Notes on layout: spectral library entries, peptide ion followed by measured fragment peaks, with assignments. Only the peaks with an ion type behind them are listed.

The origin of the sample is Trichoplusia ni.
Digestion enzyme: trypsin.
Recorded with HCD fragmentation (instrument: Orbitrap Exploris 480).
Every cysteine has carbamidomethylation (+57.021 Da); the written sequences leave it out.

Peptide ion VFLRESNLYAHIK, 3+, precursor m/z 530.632
120.081 100 immonium F
129.102 21 y1-18
130.086 17 y1-17
136.076 43 immonium Y
147.113 23 y1
209.104 15 int AH
219.149 57 a2
223.156 8 int HI-28
247.144 12 b2
251.150 15 int HI
260.197 20 y2
316.182 9 y5^2
322.187 18 int AHI
372.167 26 int YAH
397.255 29 y3
468.294 24 y4
485.248 9 int LYAH
546.300 6 int FLRE
631.355 36 y5
663.865 11 y11-17^2
672.376 68 y11^2
714.395 9 b6-18
737.397 22 y12-17^2
744.441 8 y6
745.909 76 y12^2
818.452 11 a7
846.446 56 b7
959.533 15 b8
Conf.: very high, 99%

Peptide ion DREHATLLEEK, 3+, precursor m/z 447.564
129.102 61 y1-18
130.086 43 y1-17
145.097 7 int AT-28
147.113 42 y1
173.092 5 int AT
187.144 13 int TL-28
199.180 8 int LL-28
215.139 15 int TL
227.176 7 int LL
241.082 5 int EE-18
243.134 17 int LE
255.109 4 b2-17
258.144 51 y2-18
259.093 7 int EE
269.622 100 b4^2
272.135 5 b2
276.155 37 y2
305.140 36 b5^2
328.223 6 int TLL
346.659 60 b6-18^2
355.664 65 b6^2
372.177 7 int LEE
373.182 9 a3
387.187 24 y3-18
401.177 17 b3
403.200 33 b7-18^2
405.198 17 y3
412.206 37 b7^2
441.560 19 prec-18^3
457.266 5 int TLLE
459.743 9 b8-18^2
468.748 14 b8^2
510.240 14 a4
518.282 43 y4
524.265 8 b9-18^2
533.270 7 b9^2
538.236 87 b4
581.279 6 a5
609.274 19 b5
631.366 32 y5
692.311 14 b6-18
710.321 20 b6
732.414 30 y6
795.411 9 a7
803.450 12 y7
823.407 23 b7
936.488 9 b8
1065.539 7 b9
Conf.: very high, 99%

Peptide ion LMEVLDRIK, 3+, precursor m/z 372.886
129.102 8 y1-18
130.086 11 y1-17
147.113 15 y1
201.123 44 int EV-28
211.107 5 int EV-18
217.137 45 a2
229.118 11 int EV
233.095 43 int ME-28
245.132 5 b2
260.196 3 y2
261.090 51 int ME
272.135 2 int DR
322.708 11 y5^2
360.159 8 int MEV
385.218 6 int LDR
399.270 2 y3-17
416.298 24 y3
427.758 33 y7-18^2
436.763 7 y7^2
484.286 5 int VLDR
498.303 3 int LDRI
502.283 12 y8^2
513.315 5 y4-18
514.297 7 y4-17
531.324 43 y4
626.398 8 y5-18
627.383 8 y5-17
644.409 100 y5
725.467 3 y6-18
726.452 4 y6-17
743.477 65 y6
854.509 7 y7-18
857.452 2 b7
872.519 30 y7
Conf.: very high, 99%

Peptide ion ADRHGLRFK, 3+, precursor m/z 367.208
120.081 27 immonium F
129.102 100 y1-18
130.086 46 y1-17
147.112 31 y1
240.619 56 b4^2
269.130 27 b5^2
305.187 22 y7^3
310.698 44 y5^2
315.180 29 a3
343.173 29 b3
343.530 15 y8^3
361.204 15 prec-18^3
361.534 43 prec-17^3
379.227 33 y6^2
403.722 23 b7^2
450.281 15 y3
457.279 46 y7^2
468.743 15 b8-17^2
505.785 16 y8-18^2
506.279 33 y8-17^2
514.791 94 y8^2
563.365 25 y4
603.363 26 y5-17
620.388 74 y5
Conf.: very high, 99%

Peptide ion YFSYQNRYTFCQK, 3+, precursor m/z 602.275
120.081 38 immonium F
129.102 14 y1-18
130.086 10 y1-17
133.043 6 immonium C(cam)
136.076 100 immonium Y
147.113 8 y1
257.161 5 y2-18
258.145 7 y2-17
275.171 5 y2
283.144 43 a2
289.096 3 int CQ
311.140 4 b2
418.176 3 y3-17
435.201 7 y3
582.271 4 y4
683.323 3 y5
704.327 8 y10^2
739.333 7 y11-17^2
747.844 28 y11^2
748.345 33 y11^2 iso1
812.372 3 y12-18^2
812.870 5 y12-17^2
821.380 7 y12^2
821.880 10 y12^2 iso1
Conf.: very high, 99%

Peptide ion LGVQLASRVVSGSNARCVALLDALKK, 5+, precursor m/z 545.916
129.102 100 y1-18
143.118 12 a2
147.113 16 y1
157.097 14 int GV
171.113 23 b2
228.134 15 int VQ
275.208 20 y2
285.156 14 int GVQ
287.682 18 y5^2
300.155 11 int LDA
459.329 21 y4
574.357 48 y5
687.442 31 y6
715.402 21 y20^3
739.082 50 y21^3
776.780 41 y22^3
800.527 21 y7
808.455 13 y15^2
819.464 63 y23^3
851.968 24 y16^2
963.521 24 b19^2
1020.060 8 b20^2
Conf.: very high, 99%